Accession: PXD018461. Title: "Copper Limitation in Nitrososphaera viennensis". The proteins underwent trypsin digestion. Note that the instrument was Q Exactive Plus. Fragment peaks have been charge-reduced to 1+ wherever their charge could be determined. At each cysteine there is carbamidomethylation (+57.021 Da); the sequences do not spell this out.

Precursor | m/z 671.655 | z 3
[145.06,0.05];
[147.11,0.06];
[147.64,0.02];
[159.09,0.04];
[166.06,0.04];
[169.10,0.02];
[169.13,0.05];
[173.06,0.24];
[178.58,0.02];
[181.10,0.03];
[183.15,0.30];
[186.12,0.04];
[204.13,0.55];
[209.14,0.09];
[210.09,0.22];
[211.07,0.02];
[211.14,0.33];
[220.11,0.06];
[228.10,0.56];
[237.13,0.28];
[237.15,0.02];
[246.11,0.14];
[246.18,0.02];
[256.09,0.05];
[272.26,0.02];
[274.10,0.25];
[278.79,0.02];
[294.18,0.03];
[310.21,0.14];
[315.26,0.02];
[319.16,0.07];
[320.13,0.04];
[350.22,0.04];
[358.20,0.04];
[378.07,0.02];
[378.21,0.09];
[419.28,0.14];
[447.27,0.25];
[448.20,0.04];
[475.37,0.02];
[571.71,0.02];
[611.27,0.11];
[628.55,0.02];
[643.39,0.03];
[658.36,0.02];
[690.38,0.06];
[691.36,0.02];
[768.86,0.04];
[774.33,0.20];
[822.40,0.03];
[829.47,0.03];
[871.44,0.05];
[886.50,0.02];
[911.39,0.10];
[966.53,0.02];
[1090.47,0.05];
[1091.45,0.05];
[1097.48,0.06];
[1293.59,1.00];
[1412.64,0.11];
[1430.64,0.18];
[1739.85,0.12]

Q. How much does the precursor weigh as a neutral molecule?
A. It is 2011.943 Da, since (m/z − 1.00728) × 3 gives that value.

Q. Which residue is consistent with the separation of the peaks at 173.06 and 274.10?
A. Subtraction gives 101.04, which matches the residue mass of threonine (T) (101.05).

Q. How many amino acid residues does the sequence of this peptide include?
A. Residues: 17.

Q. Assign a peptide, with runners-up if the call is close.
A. DGTPLVHPVWHYYEDGK
Conf.: very strong

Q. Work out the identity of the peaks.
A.
1293.59 y10
204.13 y2
211.14 int. PL
183.15 int. PL-CO
237.13 int. VH
447.27 int. PLVH
274.10 b3
173.06 b2
774.33 y6
1430.64 y11
246.11 a3
310.21 int. PLV
1739.85 y14
611.27 y5
1412.64 y11-H2O
911.39 y7
209.14 int. VH-CO
319.16 y3
147.11 y1
1097.48 y8
256.09 b3-H2O
145.06 a2
186.12 y2-H2O
159.09 imm(W)
350.22 int. LVH
448.20 y4

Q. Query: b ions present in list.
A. b2 and b3.

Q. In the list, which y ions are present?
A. y1, y2, y3, y4, y5, y6, y7, y8, y10, y11 and y14.

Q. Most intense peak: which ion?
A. Assignment for m/z 1293.59: y10, i.e. the last 10 residues (PVWHYYEDGK), charge 1+.